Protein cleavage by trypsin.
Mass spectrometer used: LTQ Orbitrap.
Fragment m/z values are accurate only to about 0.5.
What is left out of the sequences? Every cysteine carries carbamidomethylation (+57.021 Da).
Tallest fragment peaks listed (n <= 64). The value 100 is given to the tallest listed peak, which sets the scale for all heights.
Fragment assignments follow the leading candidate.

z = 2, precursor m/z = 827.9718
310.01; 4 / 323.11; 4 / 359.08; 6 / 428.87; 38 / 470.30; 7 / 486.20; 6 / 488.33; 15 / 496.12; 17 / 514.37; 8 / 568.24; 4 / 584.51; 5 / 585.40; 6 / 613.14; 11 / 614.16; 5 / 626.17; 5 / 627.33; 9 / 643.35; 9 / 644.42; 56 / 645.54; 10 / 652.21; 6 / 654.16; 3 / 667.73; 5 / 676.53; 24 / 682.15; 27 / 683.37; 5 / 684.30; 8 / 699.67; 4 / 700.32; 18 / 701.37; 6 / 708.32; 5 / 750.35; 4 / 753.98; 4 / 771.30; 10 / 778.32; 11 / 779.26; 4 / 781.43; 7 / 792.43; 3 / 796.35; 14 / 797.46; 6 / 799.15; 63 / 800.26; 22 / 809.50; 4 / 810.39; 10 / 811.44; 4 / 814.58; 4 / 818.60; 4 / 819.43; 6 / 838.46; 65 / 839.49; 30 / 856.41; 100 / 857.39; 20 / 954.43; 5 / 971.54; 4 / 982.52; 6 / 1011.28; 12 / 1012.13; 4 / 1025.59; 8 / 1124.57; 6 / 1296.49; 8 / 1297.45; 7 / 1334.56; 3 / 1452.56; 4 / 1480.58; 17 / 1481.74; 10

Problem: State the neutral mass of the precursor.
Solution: That works out to 1653.929 Da: (m/z − 1.00728) × 2.

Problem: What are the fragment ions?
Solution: y3 +AIR 359.08; y4 +E 488.33; y5 +R 644.42; y7 +PD 856.41; y7++ 428.87; y8 +D 971.54; y12++ 676.53; y14++ +GF 778.32; b6 613.14; b7 +A 684.30; b8 +D 799.15; b10 +PD 1011.28; b12 +RE 1296.49; b14 +AI 1480.58; y5-H2O 626.17; y5-NH3 627.33; y8-NH3 954.43; y10-NH3 1124.57; y12-NH3 1334.56; b5-H2O 496.12; b8-H2O 781.43; a8 771.30; a14 1452.56; b6 isotope 614.16; y5 isotope 645.54; b8 isotope 800.26; y7 isotope 857.39; b10 isotope 1012.13; b12 isotope 1297.45; b14 isotope 1481.74

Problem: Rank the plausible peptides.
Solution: VGFPIVADPDREAIR
Conf.: very strong
Could also be: n/a

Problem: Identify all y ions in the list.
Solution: y3, y4, y5, y7, y8, y12 and y14.

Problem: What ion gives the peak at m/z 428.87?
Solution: m/z 428.87: y7++, the last 7 residues (PDREAIR), charge 2+.

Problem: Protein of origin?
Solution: 1-Cys peroxiredoxin B (Os07g0638400, P0C5D1), residues 94 to 108.